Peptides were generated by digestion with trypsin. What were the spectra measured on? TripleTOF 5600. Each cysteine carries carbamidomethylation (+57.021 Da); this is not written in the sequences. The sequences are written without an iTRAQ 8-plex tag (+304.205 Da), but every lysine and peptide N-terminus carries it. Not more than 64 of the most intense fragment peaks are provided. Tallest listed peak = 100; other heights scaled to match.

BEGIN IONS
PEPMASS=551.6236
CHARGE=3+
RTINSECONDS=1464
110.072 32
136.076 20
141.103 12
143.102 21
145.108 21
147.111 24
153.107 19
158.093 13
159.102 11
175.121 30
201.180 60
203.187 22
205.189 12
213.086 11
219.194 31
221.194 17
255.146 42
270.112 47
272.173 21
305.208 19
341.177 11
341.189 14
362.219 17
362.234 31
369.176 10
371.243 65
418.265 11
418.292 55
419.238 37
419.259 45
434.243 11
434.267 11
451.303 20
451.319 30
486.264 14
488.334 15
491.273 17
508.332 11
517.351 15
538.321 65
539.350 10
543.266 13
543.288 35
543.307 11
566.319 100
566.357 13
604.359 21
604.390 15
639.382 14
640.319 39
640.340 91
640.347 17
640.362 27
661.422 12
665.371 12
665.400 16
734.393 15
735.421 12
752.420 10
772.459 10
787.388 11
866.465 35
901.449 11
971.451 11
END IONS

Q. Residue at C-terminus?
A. Arginine (R).

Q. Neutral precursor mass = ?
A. 1651.849 Da. Working: subtract the proton mass 1.00728 from the m/z, then multiply by 3.

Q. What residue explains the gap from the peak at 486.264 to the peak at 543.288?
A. Observed 57.024, residue mass 57.021, matched to glycine (G).

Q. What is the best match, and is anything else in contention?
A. GGFVSNFPGDVPR
Assignment confidence: 99%
Other candidates: none

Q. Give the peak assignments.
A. b3 = 566.319, y6 = 640.340, a3 = 538.321, y3 = 371.243, b2 = 419.259, y2-NH3 = 255.146, y5 = 543.288, b6 = 866.465, b1 = 362.234, y1 = 175.121, y2 = 272.173, b4 = 665.400, y4 = 486.264, y1-NH3 = 158.093, y9-NH3 = 971.451, y8 = 901.449, int. PGDV = 369.176, b5 = 752.420